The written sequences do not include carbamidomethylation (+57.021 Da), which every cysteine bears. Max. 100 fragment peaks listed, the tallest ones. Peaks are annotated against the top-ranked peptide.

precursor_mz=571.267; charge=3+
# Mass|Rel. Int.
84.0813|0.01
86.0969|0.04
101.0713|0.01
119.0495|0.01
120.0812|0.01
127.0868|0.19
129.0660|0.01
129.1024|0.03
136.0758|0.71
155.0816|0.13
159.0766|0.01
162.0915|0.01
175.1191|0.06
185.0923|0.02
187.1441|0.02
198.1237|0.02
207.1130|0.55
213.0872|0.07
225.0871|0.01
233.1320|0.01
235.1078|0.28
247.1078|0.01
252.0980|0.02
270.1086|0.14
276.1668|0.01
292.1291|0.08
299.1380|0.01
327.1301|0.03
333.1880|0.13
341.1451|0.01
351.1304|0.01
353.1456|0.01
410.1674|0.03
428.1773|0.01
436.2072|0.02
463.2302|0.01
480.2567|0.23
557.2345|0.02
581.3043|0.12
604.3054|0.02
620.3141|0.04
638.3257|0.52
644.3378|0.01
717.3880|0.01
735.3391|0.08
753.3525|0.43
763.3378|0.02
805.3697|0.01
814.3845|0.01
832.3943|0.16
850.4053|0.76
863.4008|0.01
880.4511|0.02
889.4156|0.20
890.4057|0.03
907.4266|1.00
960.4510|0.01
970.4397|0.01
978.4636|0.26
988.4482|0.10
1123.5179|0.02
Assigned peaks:
175.1191  y1
907.4266  y9
292.1291  b2
805.3697  b7
889.4156  y9-H2O
890.4057  y9-NH3
988.4482  b9-NH3
86.0969  L/I immonium
101.0713  Q immonium
136.0758  Y immonium
Candidate: YQGGVHYISMASDGAR
ID confidence: 0.60
Other contenders: none close
Neutral mass: 1710.779 Da

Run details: The analysed material came from Candidatus Nitrosocaldus cavascurensis. The sample: material: cell membrane fraction; medium: freshwater medium with 1 mM ammonium chloride and 1 mM pyruvate; setting: bioreactor batch culture at 68 °C, pH 7.0; extract: n-dodecyl-beta-D-maltoside solubilized membrane proteins, blue-native PAGE gel bands. Protease: trypsin. The instrument used was Q Exactive HF. Peaks come from MaxQuant's processed lists, in which most multiply charged fragments are given as 1+.